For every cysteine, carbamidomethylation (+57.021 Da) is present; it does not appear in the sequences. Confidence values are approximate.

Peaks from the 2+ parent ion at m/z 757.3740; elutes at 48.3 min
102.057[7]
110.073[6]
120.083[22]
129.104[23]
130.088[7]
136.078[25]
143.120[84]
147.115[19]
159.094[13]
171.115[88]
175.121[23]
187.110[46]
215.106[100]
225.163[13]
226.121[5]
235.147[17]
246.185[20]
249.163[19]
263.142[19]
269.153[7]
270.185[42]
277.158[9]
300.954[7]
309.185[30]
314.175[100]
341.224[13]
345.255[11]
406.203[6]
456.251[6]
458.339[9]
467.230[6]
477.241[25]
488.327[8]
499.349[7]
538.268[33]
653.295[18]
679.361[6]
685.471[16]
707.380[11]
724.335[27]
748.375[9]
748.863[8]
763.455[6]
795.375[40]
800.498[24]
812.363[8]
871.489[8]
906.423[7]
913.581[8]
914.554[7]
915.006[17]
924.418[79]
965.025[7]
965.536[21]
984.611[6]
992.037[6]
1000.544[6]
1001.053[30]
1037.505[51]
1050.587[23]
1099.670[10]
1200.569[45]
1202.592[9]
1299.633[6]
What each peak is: {"175.121": "y1 +R", "467.230": "y3 +YE", "538.268": "y4 +A", "653.295": "y5 +D", "724.335": "y6 +A", "795.375": "y7 +A", "924.418": "y8 +E", "1037.505": "y9 +I", "1200.569": "y10 +Y", "1299.633": "y11 +V", "215.106": "b2 +DV", "314.175": "b3 +V", "477.241": "b4 +Y", "187.110": "a2", "748.863": "prec-NH3(2+)", "235.147": "int. VY-CO", "249.163": "int. YI-CO", "263.142": "int. VY", "277.158": "int. YI", "406.203": "int. YIE", "102.057": "immonium E", "136.078": "immonium Y"}
Likeliest peptide: DVVYIEAADAYER, probability 0.99
Modifications: none; Elemental formula: C67H100N16O24; Precursor mass error: +15.7 ppm; Explained intensity: 51%; Bonds covered: 10 of 12; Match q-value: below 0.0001; Source protein: Isoleucine--tRNA ligase (ileS, A0AAW8R899); Protein positions: 724-736; Taxon: Carnobacterium divergens; Neutral mass: 1512.733 Da
Further peaks fit a co-eluting peptide: AVVATSAEEANKNAIDGGILVVK [z=3] - y1 147.115, b2 171.115, y2 246.185, b3 270.185, b4 341.224, y3 345.255, y4 458.339, y7 685.471, y8 800.498, y9 913.581

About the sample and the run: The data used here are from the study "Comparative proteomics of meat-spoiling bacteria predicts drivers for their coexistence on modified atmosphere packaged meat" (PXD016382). Sample details: material: bacterial cells; medium: meat simulation medium; time: exponential growth phase. The protein sample was treated with trypsin for digestion. Instrument and fragmentation method: Q Exactive HF-X, HCD.